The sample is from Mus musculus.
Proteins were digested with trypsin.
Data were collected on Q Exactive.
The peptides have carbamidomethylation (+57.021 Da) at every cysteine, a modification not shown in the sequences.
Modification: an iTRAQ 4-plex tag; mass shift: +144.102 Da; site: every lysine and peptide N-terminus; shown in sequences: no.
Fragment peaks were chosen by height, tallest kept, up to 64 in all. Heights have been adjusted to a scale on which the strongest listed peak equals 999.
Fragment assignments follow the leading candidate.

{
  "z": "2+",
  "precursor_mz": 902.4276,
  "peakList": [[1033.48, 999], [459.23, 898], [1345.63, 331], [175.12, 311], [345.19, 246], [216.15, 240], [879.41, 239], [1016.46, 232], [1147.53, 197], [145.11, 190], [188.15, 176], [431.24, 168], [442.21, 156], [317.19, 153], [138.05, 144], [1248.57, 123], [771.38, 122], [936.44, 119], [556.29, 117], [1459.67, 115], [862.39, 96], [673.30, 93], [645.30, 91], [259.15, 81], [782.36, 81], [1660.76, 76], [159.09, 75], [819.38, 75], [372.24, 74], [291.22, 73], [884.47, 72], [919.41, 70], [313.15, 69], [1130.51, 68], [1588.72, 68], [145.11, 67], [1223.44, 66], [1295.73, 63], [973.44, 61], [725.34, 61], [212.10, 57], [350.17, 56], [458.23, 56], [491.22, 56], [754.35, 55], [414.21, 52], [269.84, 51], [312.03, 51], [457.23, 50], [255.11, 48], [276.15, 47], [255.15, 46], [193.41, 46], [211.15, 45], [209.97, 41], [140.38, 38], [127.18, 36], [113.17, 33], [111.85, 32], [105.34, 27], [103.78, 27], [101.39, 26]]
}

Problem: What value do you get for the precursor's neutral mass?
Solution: Multiplying (m/z − 1.00728) by 2 gives a neutral mass of 1802.841 Da.

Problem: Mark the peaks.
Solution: 145.11: whole tag; 159.09: immonium W; 175.12: y1+; 188.15: a1+; 212.10: NP internal; 216.15: b1+; 313.15: NPT internal; 317.19: a2+; 345.19: b2+; 431.24: a3+; 442.21: b3-NH3+; 459.23: b3+; 556.29: b4+; 725.34: y6+; 754.35: b6-NH3+; 771.38: b6+; 782.36: y7+; 862.39: y8-NH3+; 879.41: y8+; 919.41: y9-NH3+; 936.44: y9+; 1016.46: y10-NH3+; 1033.48: y10+; 1130.51: y11-NH3+; 1147.53: y11+; 1248.57: y12+; 1345.63: y13+; 1459.67: y14+; 1588.72: y15+

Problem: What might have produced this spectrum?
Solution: AENPTNPGPGGSGYWR, 99%

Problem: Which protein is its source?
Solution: Fibrinogen alpha chain (Fga, E9PV24), residues 296 to 311; it is shared, with other genes numbering 1.

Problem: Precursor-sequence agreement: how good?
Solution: m/z calculated: 902.4302. Resulting error: -2.9 ppm.

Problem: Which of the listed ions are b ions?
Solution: b1, b2, b3, b4 and b6.